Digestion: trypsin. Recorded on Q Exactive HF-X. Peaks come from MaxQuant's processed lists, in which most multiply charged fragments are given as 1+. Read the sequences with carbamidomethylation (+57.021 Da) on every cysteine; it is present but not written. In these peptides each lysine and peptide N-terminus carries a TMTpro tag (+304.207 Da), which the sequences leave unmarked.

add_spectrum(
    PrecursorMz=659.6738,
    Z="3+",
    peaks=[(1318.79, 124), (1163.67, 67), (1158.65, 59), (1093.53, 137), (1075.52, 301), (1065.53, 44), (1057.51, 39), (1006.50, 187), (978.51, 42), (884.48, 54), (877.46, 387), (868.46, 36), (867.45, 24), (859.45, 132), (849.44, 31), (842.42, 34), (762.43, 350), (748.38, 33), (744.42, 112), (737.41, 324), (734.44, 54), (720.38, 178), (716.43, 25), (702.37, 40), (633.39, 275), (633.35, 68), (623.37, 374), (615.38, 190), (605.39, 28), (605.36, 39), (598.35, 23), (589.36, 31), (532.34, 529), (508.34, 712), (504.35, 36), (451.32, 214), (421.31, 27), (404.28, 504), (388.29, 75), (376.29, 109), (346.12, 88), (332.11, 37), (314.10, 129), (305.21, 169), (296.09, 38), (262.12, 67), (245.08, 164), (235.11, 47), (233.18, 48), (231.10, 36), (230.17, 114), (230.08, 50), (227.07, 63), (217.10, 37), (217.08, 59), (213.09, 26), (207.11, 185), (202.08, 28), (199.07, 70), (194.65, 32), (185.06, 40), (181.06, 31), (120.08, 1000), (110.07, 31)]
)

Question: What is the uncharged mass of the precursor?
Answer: It comes to 1976.000 Da, via (m/z − 1.00728) × 3.

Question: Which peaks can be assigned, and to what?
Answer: imm F 120.08, internal-ES-H2O 199.07, internal-ND-CO 202.08, internal-SF-CO 207.11, internal-TE-H2O 213.09, internal-ES 217.08, internal-SF-H2O 217.10, internal-ED-H2O 227.07, internal-ND 230.08, internal-TE 231.10, internal-SF 235.11, internal-ED 245.08, internal-FN 262.12, whole tag 305.21, internal-DES-H2O 314.10, internal-DES 332.11, internal-TED 346.12, a_1 376.29, b_1 404.28, y_1 451.32, a_2 504.35, y_2 508.34, b_2 532.34, y_3-H2O 605.36, a_3 605.39, b_3-H2O 615.38, y_3 623.37, b_3 633.39, y_4-NH3 720.38, a_4 734.44, y_4 737.41, b_4-H2O 744.42, b_4 762.43, b_5-H2O 859.45, y_5-NH3 867.45, b_5 877.46, y_5 884.48, a_6 978.51, b_6 1006.50, a_7 1065.53, b_7-H2O 1075.52, b_7 1093.53

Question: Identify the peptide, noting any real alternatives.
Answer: {"VQTEDESFNDGK": 0.99}